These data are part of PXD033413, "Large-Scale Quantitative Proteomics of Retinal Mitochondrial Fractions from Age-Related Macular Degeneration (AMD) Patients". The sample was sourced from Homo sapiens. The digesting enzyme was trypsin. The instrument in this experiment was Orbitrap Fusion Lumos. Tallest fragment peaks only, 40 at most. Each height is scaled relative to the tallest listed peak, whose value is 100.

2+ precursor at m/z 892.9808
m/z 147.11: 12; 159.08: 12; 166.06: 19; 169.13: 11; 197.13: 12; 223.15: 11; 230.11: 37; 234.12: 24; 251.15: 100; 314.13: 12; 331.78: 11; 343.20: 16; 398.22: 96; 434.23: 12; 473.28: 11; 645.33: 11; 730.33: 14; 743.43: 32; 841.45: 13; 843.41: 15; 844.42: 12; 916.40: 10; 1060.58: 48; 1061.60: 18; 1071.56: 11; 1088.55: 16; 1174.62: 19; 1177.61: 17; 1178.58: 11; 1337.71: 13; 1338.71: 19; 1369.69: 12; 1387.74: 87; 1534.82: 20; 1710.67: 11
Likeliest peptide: IHFPLAT(fo)YAPVISAEK (prob. 35%)
Peak labels:
- 147.11: y1
- 434.23: y4
- 743.43: y7
- 1177.61: y11
- 1387.74: y13
- 1534.82: y14
- 251.15: b2
- 398.22: b3
- 223.15: a2
- 159.08: internal SA
- 169.13: internal PV-CO
- 197.13: internal PV
- 645.33: internal PLAT(fo)YA